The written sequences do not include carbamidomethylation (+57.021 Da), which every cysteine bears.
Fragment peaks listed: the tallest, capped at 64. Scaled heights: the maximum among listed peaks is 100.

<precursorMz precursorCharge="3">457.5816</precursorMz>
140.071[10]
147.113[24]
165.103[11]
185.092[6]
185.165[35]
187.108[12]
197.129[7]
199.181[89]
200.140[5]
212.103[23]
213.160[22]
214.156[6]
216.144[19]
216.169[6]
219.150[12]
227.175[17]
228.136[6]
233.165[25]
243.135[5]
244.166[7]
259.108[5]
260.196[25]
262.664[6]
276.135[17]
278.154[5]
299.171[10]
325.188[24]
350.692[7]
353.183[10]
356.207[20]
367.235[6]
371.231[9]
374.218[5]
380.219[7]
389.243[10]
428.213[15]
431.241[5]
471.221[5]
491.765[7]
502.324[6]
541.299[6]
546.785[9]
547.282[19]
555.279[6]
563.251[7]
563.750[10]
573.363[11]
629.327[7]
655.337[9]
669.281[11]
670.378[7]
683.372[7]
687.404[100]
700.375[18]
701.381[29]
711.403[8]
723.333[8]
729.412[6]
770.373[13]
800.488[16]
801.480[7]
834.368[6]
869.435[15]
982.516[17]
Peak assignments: 147.11 is y1 +K, 260.20 is y2 +I, 389.24 is y3 +E, 655.34 is y5 +HE, 770.37 is y6 +D, 869.44 is y7 +V, 491.77 is y8++ +L, 629.33 is y10++ +FQ, 371.23 is y3-H2O, 546.79 is y9-H2O++, 547.28 is y9-NH3++, 233.17 is a2
Candidate: IFQLVDHEEIK, 99%
Intensity explained: 19%; Bonds covered: 8 of 10; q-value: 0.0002; From protein: Crystallin beta-gamma domain containing 3 (CRYBG3, G3MZ11); Position in protein: 867-877; Precursor neutral mass: 1369.723 Da; Stretches of unproven order: F2-Q3, H7-E8

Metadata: Sample source (organism): Bos taurus. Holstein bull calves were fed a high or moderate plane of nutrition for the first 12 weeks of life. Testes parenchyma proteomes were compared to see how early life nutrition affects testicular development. Conditions of this sample: material: testes parenchyma. Protease: trypsin. Mass spectrometer: Q Exactive. Fragmentation method: HCD.